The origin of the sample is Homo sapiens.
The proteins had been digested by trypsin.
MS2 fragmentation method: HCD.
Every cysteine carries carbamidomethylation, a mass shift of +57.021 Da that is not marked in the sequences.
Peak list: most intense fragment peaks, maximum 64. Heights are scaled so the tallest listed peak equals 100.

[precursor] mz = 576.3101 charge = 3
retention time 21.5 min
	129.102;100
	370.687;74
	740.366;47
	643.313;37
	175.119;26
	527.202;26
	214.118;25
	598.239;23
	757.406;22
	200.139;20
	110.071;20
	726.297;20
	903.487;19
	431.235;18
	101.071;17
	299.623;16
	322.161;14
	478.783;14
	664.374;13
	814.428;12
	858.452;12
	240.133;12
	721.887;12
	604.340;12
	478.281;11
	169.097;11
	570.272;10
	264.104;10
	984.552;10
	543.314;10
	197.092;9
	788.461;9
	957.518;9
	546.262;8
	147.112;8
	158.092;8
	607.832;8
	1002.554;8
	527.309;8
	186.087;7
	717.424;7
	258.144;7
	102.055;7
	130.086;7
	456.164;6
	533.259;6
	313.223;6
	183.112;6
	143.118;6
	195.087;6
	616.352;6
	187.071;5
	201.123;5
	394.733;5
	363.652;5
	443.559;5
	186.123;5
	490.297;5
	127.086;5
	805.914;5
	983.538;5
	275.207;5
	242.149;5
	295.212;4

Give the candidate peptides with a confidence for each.
VNADIEKVNQNQAKR
ID confidence: firm, 99%

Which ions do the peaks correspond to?
* 175.119 = y1
* 616.352 = y5
* 858.452 = y7
* 957.518 = y8
* 543.314 = y9^2
* 607.832 = y10^2
* 664.374 = y11^2
* 721.887 = y12^2
* 757.406 = y13^2
* 814.428 = y14^2
* 214.118 = b2
* 158.092 = y1-NH3
* 805.914 = y14-NH3^2
* 197.092 = b2-NH3
* 186.123 = a2
* 101.071 = Imm-Q
* 102.055 = Imm-E
Looks chimeric with: AKIQDKEGIPPDQQR (3+, m/z 574.98): b2 200.139, b3 313.223, y3 431.235, y4 546.262, y5 643.313, y6 740.366